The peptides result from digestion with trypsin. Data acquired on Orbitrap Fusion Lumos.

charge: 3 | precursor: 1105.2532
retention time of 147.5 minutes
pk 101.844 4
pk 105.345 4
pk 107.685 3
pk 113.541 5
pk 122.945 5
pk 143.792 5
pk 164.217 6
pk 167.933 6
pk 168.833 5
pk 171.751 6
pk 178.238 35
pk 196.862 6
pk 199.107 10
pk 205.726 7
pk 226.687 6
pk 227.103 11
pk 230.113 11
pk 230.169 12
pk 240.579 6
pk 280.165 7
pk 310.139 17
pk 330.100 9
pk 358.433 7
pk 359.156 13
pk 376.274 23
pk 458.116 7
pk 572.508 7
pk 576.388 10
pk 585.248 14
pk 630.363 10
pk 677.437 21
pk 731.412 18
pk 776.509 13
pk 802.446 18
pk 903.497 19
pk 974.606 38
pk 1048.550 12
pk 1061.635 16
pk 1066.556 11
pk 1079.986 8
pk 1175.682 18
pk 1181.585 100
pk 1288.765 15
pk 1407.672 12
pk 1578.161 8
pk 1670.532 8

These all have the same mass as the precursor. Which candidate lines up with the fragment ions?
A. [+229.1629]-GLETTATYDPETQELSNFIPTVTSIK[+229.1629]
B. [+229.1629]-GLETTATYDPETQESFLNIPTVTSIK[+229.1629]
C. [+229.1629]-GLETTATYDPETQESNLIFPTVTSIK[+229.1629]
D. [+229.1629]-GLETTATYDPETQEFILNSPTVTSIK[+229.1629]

Best fit: D

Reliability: 0.99
What each peak is: PT internal 199.107, PE internal 227.103, TQ internal 230.113, tag ion 230.169, ETQ internal 359.156, y1+ 376.274, y3+ 576.388, PETQE internal 585.248, b4+ 630.363, y4+ 677.437, b5+ 731.412, y5+ 776.509, b6+ 802.446, b7+ 903.497, y7+ 974.606, b8-H2O+ 1048.550, y8+ 1061.635, b8+ 1066.556, y9+ 1175.682, b9+ 1181.585, y10+ 1288.765, b11+ 1407.672